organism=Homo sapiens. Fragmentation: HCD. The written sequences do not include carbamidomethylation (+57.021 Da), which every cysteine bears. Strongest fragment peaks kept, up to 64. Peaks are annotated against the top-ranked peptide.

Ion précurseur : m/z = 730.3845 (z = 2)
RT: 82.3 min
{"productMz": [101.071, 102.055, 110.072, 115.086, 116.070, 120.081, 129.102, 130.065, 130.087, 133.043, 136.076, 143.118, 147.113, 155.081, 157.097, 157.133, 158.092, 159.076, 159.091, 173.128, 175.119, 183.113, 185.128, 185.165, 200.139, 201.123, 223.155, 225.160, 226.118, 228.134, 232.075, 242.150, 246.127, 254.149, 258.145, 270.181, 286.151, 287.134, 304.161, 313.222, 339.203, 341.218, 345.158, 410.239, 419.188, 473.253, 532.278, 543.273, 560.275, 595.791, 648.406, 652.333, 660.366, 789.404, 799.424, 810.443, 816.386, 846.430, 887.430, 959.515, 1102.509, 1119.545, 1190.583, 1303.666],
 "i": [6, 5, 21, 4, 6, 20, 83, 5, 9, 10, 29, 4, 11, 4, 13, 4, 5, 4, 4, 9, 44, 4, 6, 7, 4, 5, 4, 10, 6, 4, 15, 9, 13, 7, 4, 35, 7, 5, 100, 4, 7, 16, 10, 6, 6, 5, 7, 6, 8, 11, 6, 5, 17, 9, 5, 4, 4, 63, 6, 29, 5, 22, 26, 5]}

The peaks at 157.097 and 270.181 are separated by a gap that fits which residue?
A gap of 113.084 fits leucine or isoleucine (L/I), residue mass 113.084.

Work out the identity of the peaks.
y2: 304.16
a2: 129.10
y7: 846.43
y1: 175.12
b3: 270.18
y8: 959.52
y10: 1190.58
y9: 1119.55
y5: 660.37
b4: 341.22
internal-AC: 232.08
b2: 157.10
y10²⁺: 595.79
Imm-C(cam): 133.04
internal-IAC: 345.16
y6: 789.40
y9²⁺: 560.28
y2-H2O: 286.15
internal-IA: 185.13
y3: 419.19
Imm-E: 102.06
y2-NH3: 287.13
y9-NH3: 1102.51
y1-NH3: 158.09
y11²⁺: 652.33
y11: 1303.67
internal-EK: 258.15
internal-IA-CO: 157.13
a4: 313.22

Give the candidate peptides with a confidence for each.
GVIACIGEKLDER
Estimated confidence: 99%
Close rivals: none

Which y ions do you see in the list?
y1, y2, y3, y5, y6, y7, y8, y9, y10 and y11.

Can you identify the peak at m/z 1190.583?
Ion: y10. m/z: 1190.583. Corresponds to the last 10 residues (ACIGEKLDER), charge 1+.

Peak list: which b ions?
b2, b3 and b4.

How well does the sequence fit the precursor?
From the calculated m/z, 730.3823, an error of +3.0 ppm follows.